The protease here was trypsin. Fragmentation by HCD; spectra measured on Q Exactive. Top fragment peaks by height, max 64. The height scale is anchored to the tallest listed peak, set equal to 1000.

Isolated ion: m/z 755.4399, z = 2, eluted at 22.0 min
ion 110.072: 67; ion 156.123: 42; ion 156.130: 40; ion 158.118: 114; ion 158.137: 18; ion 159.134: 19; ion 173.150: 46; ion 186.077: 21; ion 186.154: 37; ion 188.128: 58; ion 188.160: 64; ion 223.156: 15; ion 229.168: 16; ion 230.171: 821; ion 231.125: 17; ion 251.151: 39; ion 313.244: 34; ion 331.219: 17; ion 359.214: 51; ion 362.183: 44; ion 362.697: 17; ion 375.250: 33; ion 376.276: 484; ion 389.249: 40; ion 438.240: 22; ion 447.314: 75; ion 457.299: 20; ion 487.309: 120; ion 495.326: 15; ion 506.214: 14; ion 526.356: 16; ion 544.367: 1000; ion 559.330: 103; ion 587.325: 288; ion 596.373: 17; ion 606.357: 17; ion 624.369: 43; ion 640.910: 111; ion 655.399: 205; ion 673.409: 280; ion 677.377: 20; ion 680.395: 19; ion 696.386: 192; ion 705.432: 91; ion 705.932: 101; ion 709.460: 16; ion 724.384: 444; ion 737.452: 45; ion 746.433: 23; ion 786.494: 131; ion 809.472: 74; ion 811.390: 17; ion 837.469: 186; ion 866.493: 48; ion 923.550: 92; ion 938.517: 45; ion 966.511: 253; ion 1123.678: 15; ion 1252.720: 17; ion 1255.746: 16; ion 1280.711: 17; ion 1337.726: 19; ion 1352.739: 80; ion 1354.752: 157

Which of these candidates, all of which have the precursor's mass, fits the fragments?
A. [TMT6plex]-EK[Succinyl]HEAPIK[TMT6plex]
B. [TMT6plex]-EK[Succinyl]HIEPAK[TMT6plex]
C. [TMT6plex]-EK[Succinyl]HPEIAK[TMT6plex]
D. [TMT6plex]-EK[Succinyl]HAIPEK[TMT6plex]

Best fit: B
b and y ions that find a matching peak: 6 for A, 11 for B, 7 for C and 6 for D.

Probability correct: 90%
Matched peaks: 110.072 = Imm-H; 223.156 = internal HI-CO; 230.171 = intact tag; 251.151 = internal HI; 331.219 = a1; 359.214 = b1; 376.276 = y1; 447.314 = y2; 526.356 = y3-H2O; 544.367 = y3; 559.330 = a2; 587.325 = b2; 655.399 = y4-H2O; 673.409 = y4; 696.386 = a3; 724.384 = b3; 746.433 = precursor-H2O++; 786.494 = y5; 809.472 = a4; 837.469 = b4; 923.550 = y6; 938.517 = a5; 966.511 = b5